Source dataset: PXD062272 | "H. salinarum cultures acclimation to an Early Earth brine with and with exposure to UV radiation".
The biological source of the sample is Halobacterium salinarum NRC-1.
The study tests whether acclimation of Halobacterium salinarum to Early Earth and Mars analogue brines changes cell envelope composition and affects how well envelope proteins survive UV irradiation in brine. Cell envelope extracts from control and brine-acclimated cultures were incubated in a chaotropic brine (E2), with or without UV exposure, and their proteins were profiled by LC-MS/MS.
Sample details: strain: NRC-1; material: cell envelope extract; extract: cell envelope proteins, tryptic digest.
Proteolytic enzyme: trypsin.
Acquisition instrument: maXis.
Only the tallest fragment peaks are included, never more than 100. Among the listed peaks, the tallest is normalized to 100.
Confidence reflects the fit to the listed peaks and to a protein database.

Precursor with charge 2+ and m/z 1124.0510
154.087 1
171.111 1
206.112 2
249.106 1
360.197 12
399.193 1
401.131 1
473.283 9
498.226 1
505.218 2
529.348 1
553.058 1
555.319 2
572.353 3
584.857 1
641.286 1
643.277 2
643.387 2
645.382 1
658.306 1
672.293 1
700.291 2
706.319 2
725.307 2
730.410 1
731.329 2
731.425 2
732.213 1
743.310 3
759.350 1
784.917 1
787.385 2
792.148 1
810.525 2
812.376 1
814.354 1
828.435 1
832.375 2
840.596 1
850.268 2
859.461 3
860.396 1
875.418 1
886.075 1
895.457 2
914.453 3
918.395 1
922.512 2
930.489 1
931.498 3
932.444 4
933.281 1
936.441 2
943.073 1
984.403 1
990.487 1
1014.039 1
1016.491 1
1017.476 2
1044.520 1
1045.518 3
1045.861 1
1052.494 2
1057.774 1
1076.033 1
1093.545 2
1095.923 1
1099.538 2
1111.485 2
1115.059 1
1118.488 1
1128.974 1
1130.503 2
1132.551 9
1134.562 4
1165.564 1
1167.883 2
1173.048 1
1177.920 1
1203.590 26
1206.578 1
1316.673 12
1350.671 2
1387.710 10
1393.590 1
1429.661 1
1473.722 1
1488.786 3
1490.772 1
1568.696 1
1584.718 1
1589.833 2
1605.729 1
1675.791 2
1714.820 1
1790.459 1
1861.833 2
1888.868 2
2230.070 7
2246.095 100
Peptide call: VAGLSDDTTALASDAESAVIGQR 99%
Modifications: none
Formula: C92H155N27O38
Monoisotopic mass: 2246.1026 Da
Mass error: -6.8 ppm
Protein: Sensory rhodopsin I transducer (htr1, P0DMI3)
Observed mass: 2246.087 Da
Order taken from the database: V1-A2, G3-D7, G21-R23
Peaks accounted for:
y3 360.197
y4 473.283
y5 572.353
y6 643.387
y7 730.410
y8 859.461
y9 930.489
y10 1045.518
y11 1132.551
y12 1203.590
y13 1316.673
y14 1387.710
y15 1488.786
y16 1589.833
b2 171.111
b7 658.306
b8 759.350
b9 860.396
b11 1044.520
b18 1675.791
y5-NH3 555.319
y19-H2O 1888.868
precursor-H2O^2 1115.059